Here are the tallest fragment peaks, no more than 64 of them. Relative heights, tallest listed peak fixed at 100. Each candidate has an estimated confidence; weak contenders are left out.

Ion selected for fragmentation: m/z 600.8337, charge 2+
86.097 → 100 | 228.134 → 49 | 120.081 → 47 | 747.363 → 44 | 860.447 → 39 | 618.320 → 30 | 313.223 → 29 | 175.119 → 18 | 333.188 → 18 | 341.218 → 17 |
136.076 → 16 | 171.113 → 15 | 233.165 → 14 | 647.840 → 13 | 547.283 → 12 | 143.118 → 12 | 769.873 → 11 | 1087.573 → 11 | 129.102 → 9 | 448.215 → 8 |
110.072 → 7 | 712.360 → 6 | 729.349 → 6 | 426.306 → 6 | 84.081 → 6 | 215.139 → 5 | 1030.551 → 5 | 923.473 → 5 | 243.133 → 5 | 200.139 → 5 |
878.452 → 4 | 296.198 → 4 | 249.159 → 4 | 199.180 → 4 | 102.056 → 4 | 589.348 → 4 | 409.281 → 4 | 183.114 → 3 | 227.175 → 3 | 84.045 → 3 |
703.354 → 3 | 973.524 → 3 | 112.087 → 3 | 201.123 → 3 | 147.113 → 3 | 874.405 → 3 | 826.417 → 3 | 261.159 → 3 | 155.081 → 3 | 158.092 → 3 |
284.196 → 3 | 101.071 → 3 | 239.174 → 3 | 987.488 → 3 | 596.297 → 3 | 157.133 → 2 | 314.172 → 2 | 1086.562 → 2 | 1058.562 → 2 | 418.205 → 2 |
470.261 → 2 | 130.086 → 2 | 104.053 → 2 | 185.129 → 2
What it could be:
1. LGGLLEAVDSAR	very high
PTMs: none
Chemical formula: C51H89N15O18
Theoretical neutral mass: 1199.6510 Da
Cleavages seen: 10 of 11
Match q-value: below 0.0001
From protein: Signal peptide peptidase SppA, 36K type (sppA, Q1D9H3)
Residues: 742-753
Species: Myxococcus xanthus
Measured neutral mass: 1199.653 Da
Residues whose order the peaks leave open: S10-A11
Peak identities: L/I immonium (86.097); b3 (228.134); y7 (747.363); y8 (860.447); y6 (618.320); a4 (313.223); y1 (175.119); y3 (333.188); b4 (341.218); b2 (171.113); y5 (547.283); a2 (143.118); y11 (1087.573); y4 (448.215); y7-H2O (729.349); int. LE-CO (215.139); y10 (1030.551); int. LE (243.133); a3 (200.139); int. LL-CO (199.180); E immonium (102.056); int. LL (227.175); E-H2O immonium (84.045); y9 (973.524); R-NH3 immonium (112.087); y1-NH3 (158.092); int. GLL (284.196); int. LEA (314.172)

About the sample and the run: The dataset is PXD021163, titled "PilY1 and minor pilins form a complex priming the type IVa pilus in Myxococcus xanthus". Sampled organism(s): Myxococcus xanthus DK 1622. Sample conditions: strain: DK1622 derivative. Digestion: trypsin. MS instrument: Q Exactive.